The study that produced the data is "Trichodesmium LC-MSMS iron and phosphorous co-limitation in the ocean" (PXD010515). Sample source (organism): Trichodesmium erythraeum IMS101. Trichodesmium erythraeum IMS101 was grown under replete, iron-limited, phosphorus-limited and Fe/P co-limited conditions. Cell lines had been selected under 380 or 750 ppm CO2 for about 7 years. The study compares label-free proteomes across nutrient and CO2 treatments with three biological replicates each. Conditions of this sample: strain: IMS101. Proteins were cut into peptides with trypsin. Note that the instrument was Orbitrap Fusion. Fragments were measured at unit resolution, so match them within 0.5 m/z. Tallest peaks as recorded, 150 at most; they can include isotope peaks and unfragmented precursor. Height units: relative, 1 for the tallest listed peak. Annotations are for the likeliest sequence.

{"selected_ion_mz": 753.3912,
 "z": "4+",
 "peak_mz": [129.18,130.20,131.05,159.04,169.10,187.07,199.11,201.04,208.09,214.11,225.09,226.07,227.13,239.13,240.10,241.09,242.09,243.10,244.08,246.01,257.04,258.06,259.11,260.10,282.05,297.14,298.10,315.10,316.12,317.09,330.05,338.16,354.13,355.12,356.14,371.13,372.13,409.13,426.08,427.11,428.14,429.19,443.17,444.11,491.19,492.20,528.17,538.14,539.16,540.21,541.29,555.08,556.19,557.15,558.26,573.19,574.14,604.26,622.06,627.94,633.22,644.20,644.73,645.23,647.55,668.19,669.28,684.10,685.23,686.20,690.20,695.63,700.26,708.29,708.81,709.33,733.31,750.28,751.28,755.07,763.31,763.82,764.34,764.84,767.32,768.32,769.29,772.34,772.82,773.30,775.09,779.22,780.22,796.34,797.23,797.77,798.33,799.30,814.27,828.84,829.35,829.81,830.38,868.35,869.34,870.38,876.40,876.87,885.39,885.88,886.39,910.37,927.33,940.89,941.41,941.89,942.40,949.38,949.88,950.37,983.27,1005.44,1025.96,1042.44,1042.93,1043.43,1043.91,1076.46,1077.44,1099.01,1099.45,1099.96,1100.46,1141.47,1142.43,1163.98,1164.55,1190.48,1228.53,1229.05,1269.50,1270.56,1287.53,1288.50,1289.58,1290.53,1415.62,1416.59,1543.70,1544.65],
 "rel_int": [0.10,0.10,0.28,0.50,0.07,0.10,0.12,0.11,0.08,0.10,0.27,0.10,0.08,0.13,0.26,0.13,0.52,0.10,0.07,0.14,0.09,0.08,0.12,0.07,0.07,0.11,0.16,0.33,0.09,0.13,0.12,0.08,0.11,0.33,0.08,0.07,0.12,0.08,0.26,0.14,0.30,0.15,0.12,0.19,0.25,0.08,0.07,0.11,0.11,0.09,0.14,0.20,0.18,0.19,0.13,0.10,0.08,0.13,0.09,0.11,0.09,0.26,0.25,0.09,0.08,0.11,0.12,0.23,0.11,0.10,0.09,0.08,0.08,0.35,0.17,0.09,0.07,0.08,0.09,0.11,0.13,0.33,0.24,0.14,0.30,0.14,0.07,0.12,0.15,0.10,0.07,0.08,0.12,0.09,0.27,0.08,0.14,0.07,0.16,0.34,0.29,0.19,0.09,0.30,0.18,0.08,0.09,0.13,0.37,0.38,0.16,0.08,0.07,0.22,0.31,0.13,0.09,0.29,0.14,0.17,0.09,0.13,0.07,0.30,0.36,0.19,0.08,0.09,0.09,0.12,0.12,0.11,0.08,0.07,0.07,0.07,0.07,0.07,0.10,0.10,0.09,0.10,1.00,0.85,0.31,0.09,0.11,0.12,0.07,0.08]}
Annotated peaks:
317.09 y(3)
491.19 y(4)
604.26 y(5)
767.32 y(6)
868.35 y(7)
1005.44 y(8)
1076.46 y(9)
1190.48 y(10)
1287.53 y(11)
1415.62 y(12)
708.29 y(12)^2
1543.70 y(13)
772.34 y(13)^2
828.84 y(14)^2
885.88 y(15)^2
1042.93 y(17)^2
1099.01 y(18)^2
733.31 y(18)^3
1163.98 y(19)^2
242.09 b(2)
371.13 b(3)
814.27 b(7)
927.33 b(8)
1270.56 y(11)-NH3
354.13 b(3)-NH3
538.14 b(5)-H2O
668.19 b(6)-NH3
796.34 b(7)-H2O
910.37 b(8)-NH3
214.11 a(2)
528.17 a(5)
539.16 b(5)-NH3 or y(9)^2
159.04 immonium W
492.20 y(4)+i
768.32 y(6)+i
869.34 y(7)+i
1288.50 y(11)+i
1544.65 y(13)+i
Candidates, best first:
#1 IQENAEELWQLIQKPNAHTYIC[Propionamide]GLK (confidence 90%)
Elemental formula: C135H212N36O40S | Precursor mass error: -0.8 ppm | Explained intensity: 34% | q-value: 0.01 | Source protein: Ferredoxin--NADP reductase (Tery_3658, Q10YF4) | Species: Trichodesmium erythraeum | Order taken from the database: I1-Q2, N4-E6, W9-Q10, G23-K25